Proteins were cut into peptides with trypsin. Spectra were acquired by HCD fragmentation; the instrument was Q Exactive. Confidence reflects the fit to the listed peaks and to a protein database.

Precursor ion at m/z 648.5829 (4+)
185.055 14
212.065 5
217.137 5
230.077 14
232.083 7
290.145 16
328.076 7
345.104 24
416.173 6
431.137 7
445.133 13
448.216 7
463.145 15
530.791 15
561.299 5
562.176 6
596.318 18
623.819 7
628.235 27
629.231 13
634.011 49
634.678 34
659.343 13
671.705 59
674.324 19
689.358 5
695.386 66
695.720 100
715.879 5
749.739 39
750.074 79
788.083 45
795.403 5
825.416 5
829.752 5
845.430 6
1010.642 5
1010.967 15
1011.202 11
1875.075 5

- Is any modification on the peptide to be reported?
  Modifications to report: none.

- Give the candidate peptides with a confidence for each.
  DNDYAIIARELAGEATVTRLEDR
Est. probability: 99%
Competing matches: none

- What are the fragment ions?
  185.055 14 ?
212.065 5 b2-H2O
217.137 5 ?
230.077 14 b2
232.083 7 ?
290.145 16 y2
328.076 7 b3-NH3
345.104 24 b3
416.173 6 ?
431.137 7 ?
445.133 13 ?
448.216 7 ?
463.145 15 ?
530.791 15 y9²⁺
561.299 5 ?
562.176 6 b5-NH3
596.318 18 y16³⁺
623.819 7 y11²⁺
628.235 27 ?
629.231 13 ?
634.011 49 y17³⁺
634.678 34 ?
659.343 13 y12²⁺
671.705 59 y18³⁺
674.324 19 ?
689.358 5 ?
695.386 66 y19³⁺
695.720 100 y19³⁺ 13C
715.879 5 y13²⁺
749.739 39 y20³⁺
750.074 79 y20³⁺ 13C
788.083 45 y21³⁺
795.403 5 ?
825.416 5 ?
829.752 5 ?
845.430 6 ?
1010.642 5 ?
1010.967 15 ?
1011.202 11 ?
1875.075 5 ?

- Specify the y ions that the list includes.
  y2, y9, y11, y12, y13, y16, y17, y18, y19, y20 and y21.

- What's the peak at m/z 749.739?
  The annotation at m/z 749.739 is y20³⁺, which stands for the last 20 residues (YAIIARELAGEATVTRLEDR), charge 3+.